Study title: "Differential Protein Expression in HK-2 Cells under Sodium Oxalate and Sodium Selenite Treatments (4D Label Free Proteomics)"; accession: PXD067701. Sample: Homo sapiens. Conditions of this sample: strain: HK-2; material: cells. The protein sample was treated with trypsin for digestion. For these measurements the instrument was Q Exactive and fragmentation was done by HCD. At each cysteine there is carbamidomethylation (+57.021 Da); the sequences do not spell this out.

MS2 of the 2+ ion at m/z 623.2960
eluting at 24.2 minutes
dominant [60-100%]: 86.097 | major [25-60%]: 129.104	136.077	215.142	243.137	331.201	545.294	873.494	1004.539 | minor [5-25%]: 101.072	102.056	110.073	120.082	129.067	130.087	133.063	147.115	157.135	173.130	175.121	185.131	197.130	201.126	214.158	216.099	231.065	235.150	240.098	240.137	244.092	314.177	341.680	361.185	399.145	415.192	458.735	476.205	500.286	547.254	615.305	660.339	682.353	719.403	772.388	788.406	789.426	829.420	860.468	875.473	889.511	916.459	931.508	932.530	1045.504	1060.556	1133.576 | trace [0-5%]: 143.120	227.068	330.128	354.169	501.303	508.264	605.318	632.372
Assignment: DDVSFHPCIR
Confidence in the match: 99%
Monoisotopic mass: 1244.5608 Da; Backbone bonds with an ion: 6 of 9; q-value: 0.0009; From protein: AP-3 complex subunit mu-1 (AP3M1, Q9Y2T2); Measured neutral mass: 1244.577 Da
Labelled peaks: imm L/I = 86.097; imm H = 110.073; imm F = 120.082; y1 = 175.121; b2 = 231.065; b3 = 330.128; y5++ = 341.680; y7++ = 458.735; y8++ = 508.264; y4 = 545.294; y5 = 682.353; y6 = 829.420; y7 = 916.459